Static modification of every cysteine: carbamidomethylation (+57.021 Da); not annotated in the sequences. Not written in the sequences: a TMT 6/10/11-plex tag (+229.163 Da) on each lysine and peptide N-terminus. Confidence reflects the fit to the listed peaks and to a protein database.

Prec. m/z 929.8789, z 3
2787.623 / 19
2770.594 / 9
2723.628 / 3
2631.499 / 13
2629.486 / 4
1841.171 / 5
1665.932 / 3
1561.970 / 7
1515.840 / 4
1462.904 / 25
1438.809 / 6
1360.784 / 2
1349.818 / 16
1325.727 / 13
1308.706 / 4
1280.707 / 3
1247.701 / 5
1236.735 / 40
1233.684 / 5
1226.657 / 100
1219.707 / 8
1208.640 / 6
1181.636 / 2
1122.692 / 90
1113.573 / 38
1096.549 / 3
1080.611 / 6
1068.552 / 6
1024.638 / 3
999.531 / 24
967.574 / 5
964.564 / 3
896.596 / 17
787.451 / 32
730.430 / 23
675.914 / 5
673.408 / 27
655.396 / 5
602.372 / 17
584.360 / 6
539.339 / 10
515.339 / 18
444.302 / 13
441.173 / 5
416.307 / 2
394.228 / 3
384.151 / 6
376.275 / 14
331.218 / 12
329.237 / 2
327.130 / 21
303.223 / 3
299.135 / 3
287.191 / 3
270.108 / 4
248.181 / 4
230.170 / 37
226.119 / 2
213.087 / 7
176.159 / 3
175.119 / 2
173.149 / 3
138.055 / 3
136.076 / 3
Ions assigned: 136.08 Imm-Y | 213.09 internal PD | 230.17 tag ion | 270.11 internal GPD | 303.22 a1 | 327.13 internal PDN | 331.22 b1 | 376.28 y1 | 384.15 internal GPDN | 416.31 a2 | 444.30 b2 | 515.34 b3 | 539.34 y2 | 584.36 b4-H2O | 602.37 b4 | 655.40 b5-H2O | 673.41 b5 | 730.43 b6 | 787.45 b7 | 896.60 y3 | 999.53 b9 | 1096.55 b10-NH3 | 1113.57 b10 | 1122.69 y5 | 1208.64 b11-H2O | 1219.71 y6-NH3 | 1226.66 b11 | 1236.74 y6 | 1308.71 b12-NH3 | 1325.73 b12 | 1349.82 y7 | 1438.81 b13 | 1462.90 y8 | 1561.97 y9 | 1665.93 b15 | 2787.62 parent
First choice: TLASAGGPDNLVLLNPEKYK
Confidence: very strong
Modified residues: only the fixed ones
Elemental formula: C118[13C]12H214N27[15N]3O36
Calculated monoisotopic mass: 2786.6151 Da
Precursor mass error: -0.1 ppm
Backbone bonds with an ion: 17 of 19
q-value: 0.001
Protein match: Alpha-adducin (ADD1, P35611)
Protein's organism: Homo sapiens
Precursor neutral mass: 2786.615 Da

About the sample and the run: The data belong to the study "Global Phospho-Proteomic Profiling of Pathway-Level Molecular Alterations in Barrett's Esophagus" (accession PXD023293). Source organism: Homo sapiens. Recorded for this sample: material: esophageal biopsy; multiplexed: Barrett's esophagus, paired adjacent normal and non-Barrett's control biopsies. The digesting enzyme was trypsin. These spectra were measured on Q Exactive HF-X. Fragment peaks have been charge-reduced to 1+ wherever their charge could be determined.